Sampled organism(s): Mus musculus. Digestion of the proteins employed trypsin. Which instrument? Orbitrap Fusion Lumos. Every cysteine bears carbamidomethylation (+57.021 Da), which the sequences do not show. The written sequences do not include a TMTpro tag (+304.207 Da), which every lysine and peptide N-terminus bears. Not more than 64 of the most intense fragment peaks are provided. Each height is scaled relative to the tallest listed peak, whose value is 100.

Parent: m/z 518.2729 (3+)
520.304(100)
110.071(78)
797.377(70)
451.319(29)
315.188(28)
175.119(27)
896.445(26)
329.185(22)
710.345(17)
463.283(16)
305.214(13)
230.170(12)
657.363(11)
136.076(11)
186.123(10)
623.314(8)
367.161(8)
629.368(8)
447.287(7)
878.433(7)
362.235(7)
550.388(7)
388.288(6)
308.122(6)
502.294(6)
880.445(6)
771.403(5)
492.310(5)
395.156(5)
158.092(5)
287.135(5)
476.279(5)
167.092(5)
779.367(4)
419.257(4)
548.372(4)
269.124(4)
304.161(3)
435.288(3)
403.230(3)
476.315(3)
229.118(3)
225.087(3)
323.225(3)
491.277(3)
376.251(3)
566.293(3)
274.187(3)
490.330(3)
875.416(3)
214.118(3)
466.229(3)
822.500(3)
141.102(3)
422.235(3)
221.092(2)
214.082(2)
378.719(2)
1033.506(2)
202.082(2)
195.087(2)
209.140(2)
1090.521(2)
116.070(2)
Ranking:
- GTGHVSSGYVER: 0.99
Formula: C60[13C]7H106N18[15N]2O22; Matched intensity: 73%; Bond coverage: 11 of 11; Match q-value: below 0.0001; Observed mass: 1551.797 Da; Residues the ladder does not order: none
Fragment assignments:
H immonium 110.071
Y immonium 136.076
y(1)-NH3 158.092
int. GH-CO 167.092
y(1) 175.119
int. GH 195.087
int. GY 221.092
int. VE 229.118
y(2)-NH3 287.135
y(2) 304.161
cleaved tag 305.214
int. SGY 308.122
b(4)(2+) 329.185
b(1) 362.235
b(5)(2+) 378.719
int. SSGY 395.156
y(3) 403.230
b(6)(2+) 422.235
a(2) 435.288
b(2) 463.283
a(3) 492.310
b(3)-H2O 502.294
b(3) 520.304
y(4) 566.293
y(5) 623.314
a(4) 629.368
b(4) 657.363
y(6) 710.345
y(7)-H2O 779.367
y(7) 797.377
y(8)-H2O 878.433
y(8) 896.445
y(9) 1033.506
y(10) 1090.521